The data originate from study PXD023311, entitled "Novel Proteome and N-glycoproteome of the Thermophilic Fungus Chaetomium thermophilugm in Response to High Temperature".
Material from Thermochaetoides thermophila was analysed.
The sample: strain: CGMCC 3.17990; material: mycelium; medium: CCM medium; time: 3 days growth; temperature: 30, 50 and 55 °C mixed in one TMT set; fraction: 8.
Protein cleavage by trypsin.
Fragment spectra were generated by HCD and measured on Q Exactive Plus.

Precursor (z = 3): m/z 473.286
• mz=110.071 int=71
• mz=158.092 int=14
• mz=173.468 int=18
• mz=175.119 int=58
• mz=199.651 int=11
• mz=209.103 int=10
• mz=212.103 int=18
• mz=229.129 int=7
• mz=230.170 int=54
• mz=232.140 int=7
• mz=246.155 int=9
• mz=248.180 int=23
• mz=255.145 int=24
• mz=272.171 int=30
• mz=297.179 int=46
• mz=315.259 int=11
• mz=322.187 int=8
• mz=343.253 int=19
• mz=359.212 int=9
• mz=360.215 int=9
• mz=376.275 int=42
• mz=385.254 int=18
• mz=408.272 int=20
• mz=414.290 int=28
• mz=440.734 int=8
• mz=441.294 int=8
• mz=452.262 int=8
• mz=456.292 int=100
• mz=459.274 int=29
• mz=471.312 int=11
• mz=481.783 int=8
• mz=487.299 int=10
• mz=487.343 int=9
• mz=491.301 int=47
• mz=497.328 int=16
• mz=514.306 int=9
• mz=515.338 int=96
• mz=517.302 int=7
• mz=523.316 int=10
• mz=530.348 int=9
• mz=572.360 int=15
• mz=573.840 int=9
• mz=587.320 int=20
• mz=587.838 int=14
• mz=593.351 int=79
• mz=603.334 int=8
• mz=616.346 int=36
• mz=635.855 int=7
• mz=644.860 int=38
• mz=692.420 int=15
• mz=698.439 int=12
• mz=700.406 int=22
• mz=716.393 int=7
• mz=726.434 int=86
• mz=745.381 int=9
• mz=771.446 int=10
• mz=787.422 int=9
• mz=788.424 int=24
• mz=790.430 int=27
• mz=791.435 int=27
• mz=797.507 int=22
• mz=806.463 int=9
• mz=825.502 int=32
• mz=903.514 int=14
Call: [+229.1629]-IATPNVHAIPR
Estimated confidence: 99%
Other contenders: none close
Modified residues: a TMT 6/10/11-plex tag on the N-terminus; Backbone bonds with an ion: 10 of 10; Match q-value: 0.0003; From protein: RNA helicase (CTHT_0023700, G0S512); Species: Chaetomium thermophilum; Residues whose order the peaks leave open: none
Peak identities: 175.119 (y1), 272.171 (y2), 385.254 (y3), 456.292 (y4), 593.351 (y5), 297.179 (y5++), 692.420 (y6), 806.463 (y7), 903.514 (y8), 452.262 (y8++), 343.253 (b1), 414.290 (b2), 515.338 (b3), 726.434 (b5), 825.502 (b6), 481.783 (b7++), 517.302 (b8++), 573.840 (b9++), 158.092 (y1-NH3), 255.145 (y2-NH3), 497.328 (b3-H2O), 315.259 (a1), 487.343 (a3), 698.439 (a5), 797.507 (a6), 209.103 (internal-HA), 212.103 (internal-PN), 322.187 (internal-HAI), 110.071 (imm. H), 230.170 (tag ion)